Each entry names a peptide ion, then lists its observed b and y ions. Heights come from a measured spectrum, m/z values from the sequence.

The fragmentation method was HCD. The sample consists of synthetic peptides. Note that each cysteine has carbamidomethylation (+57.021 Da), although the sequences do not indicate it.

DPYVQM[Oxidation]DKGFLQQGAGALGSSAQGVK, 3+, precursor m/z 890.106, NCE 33
147.1128 14 y_1
213.0870 41 b_2
246.1812 4 y_2
303.2027 19 y_3
376.1503 100 b_3
431.2613 15 y_4
475.2187 34 b_4
502.2984 18 y_5
589.3304 15 y_6
603.2773 10 b_5
676.3624 20 y_7
719.8372 5 b_12^2+
733.3839 92 y_8
750.3127 10 b_6
846.4680 56 y_9
917.5051 18 y_10
974.5266 60 y_11
1045.5636 20 y_12
1050.4561 6 b_9
1102.5851 50 y_13
1197.5245 11 b_10
1230.6437 13 y_14
1310.6085 6 b_11
1358.7023 6 y_15

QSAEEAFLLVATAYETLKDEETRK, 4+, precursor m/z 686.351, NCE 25
585.3037 13 y_15^3+
616.2573 7 b_6
622.9984 11 y_16^3+
706.3568 21 y_11^2+
709.7159 9 y_18^3+
733.3950 20 y_19^3+
741.8754 19 y_12^2+
763.3257 16 b_7
776.4092 7 y_20^3+
777.3737 37 y_6
792.3992 62 y_13^2+
819.4233 12 y_21^3+
827.9178 100 y_14^2+
876.4098 28 b_8
877.4520 95 y_15^2+
933.9940 39 y_16^2+
989.4938 15 b_9
990.5360 11 y_17^2+

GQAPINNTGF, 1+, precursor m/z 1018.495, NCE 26
166.0863 1 y_1
186.0873 1 b_2
257.1244 4 b_3
324.1554 2 y_3
354.1772 2 b_4
438.1983 1 y_4
467.2613 6 b_5
552.2413 13 y_5
581.3042 8 b_6
665.3253 1 y_6
695.3471 9 b_7
762.3781 100 y_7
796.3948 14 b_8
833.4152 32 y_8
853.4163 4 b_9
961.4738 1 y_9

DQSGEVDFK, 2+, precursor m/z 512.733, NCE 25
147.1128 3 y_1
244.0928 49 b_2
294.1812 19 y_2
331.1248 7 b_3
347.6740 1 y_6^2+
388.1463 1 b_4
391.1900 1 y_7^2+
409.2082 11 y_3
455.2193 1 y_8^2+
508.2766 9 y_4
517.1889 1 b_5
616.2573 1 b_6
637.3192 4 y_5
694.3406 27 y_6
731.2842 1 b_7
781.3727 100 y_7
878.3527 1 b_8

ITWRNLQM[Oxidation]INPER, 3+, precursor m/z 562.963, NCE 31
175.1190 20 y_1
215.1390 27 b_2
304.1616 2 y_2
388.1920 2 y_6^2+
392.7269 3 b_6^2+
401.2143 41 y_3
401.2183 41 b_3
452.2213 2 y_7^2+
456.7561 8 b_7^2+
508.7633 2 y_8^2+
515.2573 43 y_4
530.2739 12 b_8^2+
628.3413 33 y_5
643.8353 11 y_10^2+
643.8373 11 b_10^2+
671.3624 12 b_5
736.8750 100 y_11^2+
775.3767 21 y_6
784.4464 14 b_6
787.3988 92 y_12^2+
903.4353 4 y_7
912.5050 15 b_7
1059.5404 10 b_8

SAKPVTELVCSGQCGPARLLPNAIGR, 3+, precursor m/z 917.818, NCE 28
159.0764 3 b_2
175.1190 5 y_1
232.1404 1 y_2
242.1499 2 b_5^2+
287.1714 9 b_3
384.2242 3 b_4
483.2926 6 b_5
584.3402 3 b_6
627.3573 2 y_6
697.8879 1 y_13^2+
713.3828 3 b_7
761.9172 1 y_14^2+
790.4279 4 y_15^2+
826.4669 2 b_8
833.9439 6 y_16^2+
913.9592 19 y_17^2+
925.5353 2 b_9
963.4935 14 y_18^2+
1020.0355 14 y_19^2+
1084.5568 11 y_20^2+
1085.5659 6 b_10
1135.0807 19 y_21^2+
1184.6149 6 y_22^2+
1233.1412 100 y_23^2+

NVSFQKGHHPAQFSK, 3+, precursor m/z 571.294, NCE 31
147.1128 5 y_1
214.1186 23 b_2
234.1448 7 y_2
301.1506 4 b_3
339.1845 8 y_6^2+
381.2133 8 y_3
407.7140 9 y_7^2+
504.7541 8 y_9^2+
509.2718 4 y_4
518.2596 5 b_9^2+
568.8016 8 y_10^2+
580.3090 4 y_5
632.8309 5 y_11^2+
666.3338 1 b_12^2+
677.3617 48 y_6
706.3651 16 y_12^2+
739.8680 3 b_13^2+
749.8811 100 y_13^2+
783.3840 1 b_14^2+
799.4153 3 y_14^2+
814.4206 8 y_7
898.4530 8 b_8
951.4796 3 y_8
1008.5010 9 y_9
1136.5959 3 y_10

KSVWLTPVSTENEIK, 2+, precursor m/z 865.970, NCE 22
147.1128 10 y_1
216.1343 4 b_2
260.1969 19 y_2
315.2027 15 b_3
501.2820 15 b_4
503.2824 8 y_4
614.3661 39 b_5
671.8537 3 b_12^2+
708.8721 4 y_12^2+
715.4138 56 b_6
733.3727 3 y_6
736.3750 20 b_13^2+
792.9171 6 b_14^2+
820.4047 10 y_7
911.5349 7 b_8
998.5670 4 b_9
1016.5259 100 y_9
1117.5735 70 y_10
1228.6572 7 b_11
1230.6576 26 y_11
1416.7369 22 y_12
1471.7427 16 b_13
1515.8053 8 y_13
1584.8268 8 b_14
1602.8374 14 y_14

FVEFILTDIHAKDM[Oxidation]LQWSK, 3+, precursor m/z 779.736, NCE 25
147.1128 6 y_1
234.1448 2 y_2
247.1441 31 b_2
376.1867 20 b_3
420.2242 3 y_3
523.2551 12 b_4
630.3137 4 y_10^2+
636.3392 4 b_5
686.8557 8 y_11^2+
744.3692 9 y_12^2+
794.8931 26 y_13^2+
808.4022 4 y_6
851.4351 71 y_14^2+
907.9771 40 y_15^2+
981.5113 59 y_16^2+
1046.0326 100 y_17^2+
1051.5240 2 y_8
1095.5668 10 y_18^2+
1122.5612 5 y_9
1259.6201 3 y_10

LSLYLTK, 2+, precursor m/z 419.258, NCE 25
147.1128 4 y_1
201.1234 30 b_2
248.1605 16 y_2
262.6576 1 y_4^2+
314.2074 1 b_3
319.1996 3 y_5^2+
361.2445 13 y_3
362.7156 1 y_6^2+
477.2708 3 b_4
524.3079 26 y_4
590.3548 1 b_5
637.3920 65 y_5
691.4025 1 b_6
724.4240 100 y_6

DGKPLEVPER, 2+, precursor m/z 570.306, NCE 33
173.0557 1 b_2
175.1190 12 y_1
301.1506 6 b_3
398.2034 2 b_4
401.2143 9 y_3
420.2347 12 y_7^2+
484.2822 5 y_8^2+
500.2827 12 y_4
512.7929 3 y_9^2+
629.3253 10 y_5
640.3301 3 b_6
739.3985 2 b_7
742.4094 10 y_6
839.4622 100 y_7
965.4938 2 b_9

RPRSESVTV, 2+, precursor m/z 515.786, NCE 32
118.0863 24 y_1
219.1339 94 y_2
249.1508 9 b_4^2+
254.1611 13 b_2
313.6721 52 b_5^2+
357.1881 37 b_6^2+
406.7223 48 b_7^2+
410.2623 8 b_3
457.2462 100 b_8^2+
713.3689 6 b_6
777.4101 17 y_7
812.4373 14 b_7
874.4629 53 y_8

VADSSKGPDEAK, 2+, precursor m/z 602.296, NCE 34
147.1128 42 y_1
171.1128 44 b_2
218.1499 52 y_2
373.1718 8 b_4
459.7300 37 y_9^2+
517.2435 53 y_10^2+
552.7620 100 y_11^2+
559.2722 12 y_5
616.2937 88 y_6
831.4207 16 y_8
857.4000 15 b_9
918.4527 34 y_9
1033.4796 57 y_10
1104.5167 15 y_11

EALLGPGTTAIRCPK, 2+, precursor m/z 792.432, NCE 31
147.1128 4 y_1
201.0870 56 b_2
244.1656 12 y_2
314.1711 73 b_3
404.1962 6 y_3
423.2367 1 y_7^2+
427.2551 6 b_4
473.7606 2 y_8^2+
484.2766 6 b_5
502.2713 1 y_9^2+
550.7977 54 y_10^2+
560.2973 14 y_4
579.3084 73 y_11^2+
635.8505 57 y_12^2+
638.3508 1 b_7
673.3814 7 y_5
692.3925 22 y_13^2+
727.9110 7 y_14^2+
744.4185 10 y_6
845.4662 15 y_7
946.5139 9 y_8
1003.5353 8 y_9
1100.5881 67 y_10
1157.6095 100 y_11
1180.6685 3 b_12
1270.6936 21 y_12
1340.6991 3 b_13
1383.7777 2 y_13